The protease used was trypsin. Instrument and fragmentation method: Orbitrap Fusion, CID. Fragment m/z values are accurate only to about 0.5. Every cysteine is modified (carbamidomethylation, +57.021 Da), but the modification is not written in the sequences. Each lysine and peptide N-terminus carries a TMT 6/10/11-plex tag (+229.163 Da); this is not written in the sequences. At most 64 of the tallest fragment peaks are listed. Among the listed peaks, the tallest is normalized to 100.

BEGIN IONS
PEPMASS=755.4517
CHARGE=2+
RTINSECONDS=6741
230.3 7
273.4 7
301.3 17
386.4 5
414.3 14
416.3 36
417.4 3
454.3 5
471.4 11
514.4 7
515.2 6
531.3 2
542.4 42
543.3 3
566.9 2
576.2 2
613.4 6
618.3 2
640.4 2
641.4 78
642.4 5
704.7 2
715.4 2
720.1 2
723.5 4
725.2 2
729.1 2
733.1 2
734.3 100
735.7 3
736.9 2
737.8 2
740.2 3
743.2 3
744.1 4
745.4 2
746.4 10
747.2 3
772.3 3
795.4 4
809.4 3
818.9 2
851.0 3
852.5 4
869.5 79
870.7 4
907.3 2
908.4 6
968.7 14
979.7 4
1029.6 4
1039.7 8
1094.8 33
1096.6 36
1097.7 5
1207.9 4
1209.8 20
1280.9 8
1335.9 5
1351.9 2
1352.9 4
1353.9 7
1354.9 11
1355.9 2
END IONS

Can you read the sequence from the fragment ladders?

Precursor (2+) at m/z 755.4517: neutral mass 1508.889 Da.

y series, C-terminal end first, starting from the mass of water plus a proton (19.018):
y 416.3: +397.3 = a gap (residues unknown)
y 531.3: +115.0 = D
y 715.4: +184.1 = a gap that could be A + L/I, or P + S
y 772.3: +56.9 = G
y 869.5: +97.2 = P
y 968.7: +99.2 = V
y 1039.7: +71.0 = A
y 1096.6: +56.9 = G
y 1209.8: +113.2 = L/I
End of the y ladder to MH+: 300.1 = A with the terminal +229.16

Reading from the N-terminal end, the b series starts at a proton (1.007):
b1 301.3: +300.3 = A with the terminal +229.16
b2 414.3: +113.0 = L/I
b3 471.4: +57.1 = G
b4 542.4: +71.0 = A
b5 641.4: +99.0 = V
b7 795.4: +154.0 = a gap that could be G + P
b9 979.7: +184.3 = a gap that could be A + L/I, or P + S
b10 1094.8: +115.1 = D
b11 1207.9: +113.1 = L/I
b12 1335.9: +128.0 = Q
Delta mass, final b ion to full peptide (MH+ minus water): 156.0 = R

These steps get as far as ALGAVPG[184.3]DLQR, leaving the gaps open. Mass does not tell L from I, so L stands for either.

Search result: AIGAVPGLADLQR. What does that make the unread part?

184.3 Da is LA, whose residues add up to 184.121.
Total: 1508.888 Da calculated, 1508.889 Da from the precursor.

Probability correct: 0.99
Ions assigned:
273.4: a1
301.3: b1
386.4: a2
414.3: b2
416.3: y3
417.4: y3 isotope
471.4: b3
531.3: y4
542.4: b4
543.3: b4 isotope
613.4: a5
641.4: b5
642.4: b5 isotope
715.4: y6
746.4: p-H2O++
772.3: y7
795.4: b7
852.5: y8-NH3
869.5: y8
968.7: y9
979.7: b9
1039.7: y10
1094.8: b10
1096.6: y11
1097.7: y11 isotope
1207.9: b11
1209.8: y12
1335.9: b12